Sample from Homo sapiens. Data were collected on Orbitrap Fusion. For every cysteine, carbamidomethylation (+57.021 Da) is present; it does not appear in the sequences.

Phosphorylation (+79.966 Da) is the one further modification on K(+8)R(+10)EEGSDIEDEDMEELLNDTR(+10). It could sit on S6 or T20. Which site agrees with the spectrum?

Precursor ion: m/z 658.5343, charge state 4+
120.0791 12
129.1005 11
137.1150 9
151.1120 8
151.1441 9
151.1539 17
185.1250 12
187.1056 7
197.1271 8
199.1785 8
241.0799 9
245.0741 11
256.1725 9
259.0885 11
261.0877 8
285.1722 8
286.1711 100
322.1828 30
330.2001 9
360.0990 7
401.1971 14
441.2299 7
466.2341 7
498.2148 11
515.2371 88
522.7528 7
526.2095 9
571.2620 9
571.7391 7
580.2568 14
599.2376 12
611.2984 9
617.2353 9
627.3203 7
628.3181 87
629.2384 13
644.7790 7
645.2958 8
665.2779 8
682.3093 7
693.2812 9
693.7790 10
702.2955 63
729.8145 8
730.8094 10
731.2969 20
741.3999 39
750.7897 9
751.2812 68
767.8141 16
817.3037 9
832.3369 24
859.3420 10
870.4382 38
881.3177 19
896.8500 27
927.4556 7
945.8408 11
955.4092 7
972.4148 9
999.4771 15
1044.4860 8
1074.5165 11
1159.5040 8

With the modification at S6, the peptide reads K(+8)R(+10)EEGS(ph)DIEDEDMEELLNDTR(+10). S6, not T20, is consistent with y2 at 286.1711, y4 at 515.2371 and y5 at 628.3181.

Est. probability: 0.99
Marked peaks:
y1 185.1250
int. EE-H2O 241.0799
int. ED 245.0741
int. EE 259.0885
int. ME 261.0877
y2 286.1711
int. DED 360.0990
y3 401.1971
y4-NH3 498.2148
y4 515.2371
b9-H3PO4 2+ 522.7528
b9 2+ 571.7391
b10-H3PO4 2+ 580.2568
y5-NH3 611.2984
y5 628.3181
b10 2+ 629.2384
b11-H3PO4 2+ 644.7790
b11 2+ 693.7790
b12-H3PO4 2+ 702.2955
y6 741.3999
b12 2+ 751.2812
b13-H3PO4 2+ 767.8141
y20 3+ 832.3369
y7 870.4382
b14 2+ 881.3177
b15-H3PO4 2+ 896.8500
b15 2+ 945.8408
y8 999.4771
b9-H3PO4 1044.4860
b10-H3PO4 1159.5040